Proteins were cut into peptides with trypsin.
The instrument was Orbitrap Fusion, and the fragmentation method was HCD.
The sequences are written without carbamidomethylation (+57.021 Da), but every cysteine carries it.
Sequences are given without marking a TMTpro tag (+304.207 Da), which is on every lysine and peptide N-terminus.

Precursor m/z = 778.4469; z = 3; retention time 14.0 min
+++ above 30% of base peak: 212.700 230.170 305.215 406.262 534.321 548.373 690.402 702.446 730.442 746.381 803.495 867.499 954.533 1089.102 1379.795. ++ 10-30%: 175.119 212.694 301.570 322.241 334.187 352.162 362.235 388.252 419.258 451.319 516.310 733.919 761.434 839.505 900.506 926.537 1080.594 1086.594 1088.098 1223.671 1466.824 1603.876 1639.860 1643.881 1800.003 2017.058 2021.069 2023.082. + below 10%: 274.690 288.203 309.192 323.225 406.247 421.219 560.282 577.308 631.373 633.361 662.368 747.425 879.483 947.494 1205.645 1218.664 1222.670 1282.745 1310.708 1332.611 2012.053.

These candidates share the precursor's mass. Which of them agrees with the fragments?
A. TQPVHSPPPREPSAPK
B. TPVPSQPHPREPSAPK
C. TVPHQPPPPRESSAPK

Best fit: A
Counting the matched b and y ions gives 18 for A, 5 for B and 7 for C.

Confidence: confident, 99%
Peak assignments:
  274.690 y2++
  305.215 whole tag
  334.187 PVH internal
  406.262 b1+
  421.219 PVHS internal
  451.319 y1+
  516.310 b2-H2O+
  534.321 b2+
  548.373 y2+
  577.308 PPPRE internal
  631.373 b3+
  633.361 y9-NH3++
  690.402 y10++
  702.446 a4+
  730.442 b4+
  733.919 y11++
  803.495 y5+
  839.505 a5+
  867.499 b5+
  900.506 y14++
  926.537 a6+
  954.533 b6+
  1282.745 y9+
  1379.795 y10+
  1466.824 y11+
  1603.876 y12+
  1800.003 y14+